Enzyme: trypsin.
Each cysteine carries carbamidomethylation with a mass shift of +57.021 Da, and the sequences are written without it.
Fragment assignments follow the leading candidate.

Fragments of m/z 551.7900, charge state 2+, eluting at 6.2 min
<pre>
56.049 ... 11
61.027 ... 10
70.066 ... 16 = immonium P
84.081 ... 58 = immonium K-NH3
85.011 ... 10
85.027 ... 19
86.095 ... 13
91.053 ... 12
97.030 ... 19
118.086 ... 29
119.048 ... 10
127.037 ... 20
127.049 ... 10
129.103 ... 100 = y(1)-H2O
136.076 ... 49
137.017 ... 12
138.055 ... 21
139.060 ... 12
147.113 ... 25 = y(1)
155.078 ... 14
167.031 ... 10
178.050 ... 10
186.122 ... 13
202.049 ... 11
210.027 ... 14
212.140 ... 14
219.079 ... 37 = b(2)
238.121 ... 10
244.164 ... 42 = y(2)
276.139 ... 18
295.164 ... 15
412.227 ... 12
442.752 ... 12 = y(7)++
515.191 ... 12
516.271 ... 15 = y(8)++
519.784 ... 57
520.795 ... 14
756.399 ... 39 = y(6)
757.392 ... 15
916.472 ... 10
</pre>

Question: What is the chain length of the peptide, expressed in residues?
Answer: 9 residues.

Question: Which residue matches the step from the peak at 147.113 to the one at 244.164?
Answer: Peak-to-peak difference 97.051; matches proline (P), residue mass 97.053.

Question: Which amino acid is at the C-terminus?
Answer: That is lysine (K).

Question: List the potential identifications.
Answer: AM[+15.9949]KPWTQPK
Posterior probability: 99%